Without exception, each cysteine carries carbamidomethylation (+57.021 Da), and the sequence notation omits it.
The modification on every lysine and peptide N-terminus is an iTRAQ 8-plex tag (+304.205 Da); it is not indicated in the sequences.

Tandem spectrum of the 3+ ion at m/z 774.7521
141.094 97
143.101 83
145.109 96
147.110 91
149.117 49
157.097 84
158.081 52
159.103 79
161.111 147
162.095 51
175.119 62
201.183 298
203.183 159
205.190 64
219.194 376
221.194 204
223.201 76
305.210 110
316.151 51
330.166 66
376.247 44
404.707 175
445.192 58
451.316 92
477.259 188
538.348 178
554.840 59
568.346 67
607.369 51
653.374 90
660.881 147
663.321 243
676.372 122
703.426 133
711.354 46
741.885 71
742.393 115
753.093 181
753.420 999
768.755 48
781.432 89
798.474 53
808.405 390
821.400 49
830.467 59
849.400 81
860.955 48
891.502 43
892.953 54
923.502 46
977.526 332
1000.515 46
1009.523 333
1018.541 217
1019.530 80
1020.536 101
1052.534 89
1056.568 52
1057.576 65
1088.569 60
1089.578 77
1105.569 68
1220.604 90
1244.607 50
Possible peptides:
1. GDADWM[Oxidation]LKQDSK (confidence 0.99)
Modified residues: oxidation on M6 | Elemental formula: C80[13C]21H164N25[15N]3O31S | Theoretical neutral mass: 2321.2454 Da | Precursor mass error: -4.7 ppm | Explained intensity: 30% | Backbone bonds with an ion: 8 of 11 | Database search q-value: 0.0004 | From protein: ABC transporter domain-containing protein (PHATRDRAFT_27838, B7G0T6) | Residues: 965-976 | Observed mass: 2321.234 Da | Order not fixed by the main ion series: G1-D2, A3-D4, M6-L7
Fragment annotation: whole tag (305.210), y1 (451.316), b2 (477.259), y2 (538.348), y5^2 (607.369), y3 (653.374), b4 (663.321), parent-CH4SO^3 (753.420), parent-H2O^3 (768.755), y4 (781.432), a5 (821.400), y8^2 (830.467), b5 (849.400), y10-CH4SO^2 (891.502), b10^2 (892.953), y10^2 (923.502)

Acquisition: Sample source (organism): Phaeodactylum tricornutum. Recorded for this sample: material: cells. Digestion protease: trypsin. MS instrument: LTQ Orbitrap Velos.